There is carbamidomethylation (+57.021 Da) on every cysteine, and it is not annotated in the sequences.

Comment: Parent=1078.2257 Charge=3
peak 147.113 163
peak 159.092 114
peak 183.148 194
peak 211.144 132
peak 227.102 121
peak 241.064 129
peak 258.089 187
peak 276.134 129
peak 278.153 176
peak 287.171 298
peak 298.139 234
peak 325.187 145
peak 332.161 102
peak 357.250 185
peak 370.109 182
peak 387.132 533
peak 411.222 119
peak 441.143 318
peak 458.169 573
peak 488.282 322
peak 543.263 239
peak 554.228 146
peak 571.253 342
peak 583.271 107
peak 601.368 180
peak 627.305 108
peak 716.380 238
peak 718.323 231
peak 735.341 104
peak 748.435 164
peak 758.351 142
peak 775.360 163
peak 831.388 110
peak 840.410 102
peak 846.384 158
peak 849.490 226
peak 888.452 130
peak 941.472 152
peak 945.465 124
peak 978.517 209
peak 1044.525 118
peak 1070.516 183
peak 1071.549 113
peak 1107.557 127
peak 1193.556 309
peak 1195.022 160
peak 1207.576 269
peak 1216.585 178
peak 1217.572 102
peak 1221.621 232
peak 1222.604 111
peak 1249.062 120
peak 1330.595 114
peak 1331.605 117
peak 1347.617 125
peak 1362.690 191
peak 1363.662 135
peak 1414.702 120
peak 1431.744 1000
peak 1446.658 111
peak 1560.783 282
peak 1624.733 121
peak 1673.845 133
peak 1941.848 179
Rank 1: TSLLDNMIGVGDMVLLEPLNEETFINNLK 0.99
Intensity explained: 40%; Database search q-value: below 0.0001; Protein match: Unconventional myosin-Ib (MYO1B, O43795); Order taken from the database: T1-M7, G11-D12, V14-L15, P18-L19, N26-L28
Peak identities: 147.113 [y1+], 325.187 [int(PLN)], 488.282 [y4+], 583.271 [int(PLNEE)], 601.368 [y5+], 627.305 [b6-NH3+], 716.380 [y12++], 748.435 [y6+], 758.351 [b7-NH3+], 775.360 [b7+], 849.490 [y7+], 888.452 [b8+], 945.465 [b9+], 978.517 [y8+], 1044.525 [b10+], 1107.557 [y9+], 1216.585 [b12+], 1221.621 [y10+], 1330.595 [b13-NH3+], 1331.605 [b13-NH3+ 13C], 1347.617 [b13+], 1414.702 [y12-NH3+], 1431.744 [y12+], 1560.783 [y13+], 1673.845 [y14+]

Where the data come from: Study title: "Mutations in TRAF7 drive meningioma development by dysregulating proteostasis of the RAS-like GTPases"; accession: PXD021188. Sample source (organism): Homo sapiens. Sample details: material: primary meningeal cells; extract: tryptic digest, total proteome. Protein cleavage by trypsin. Recorded on Q Exactive HF.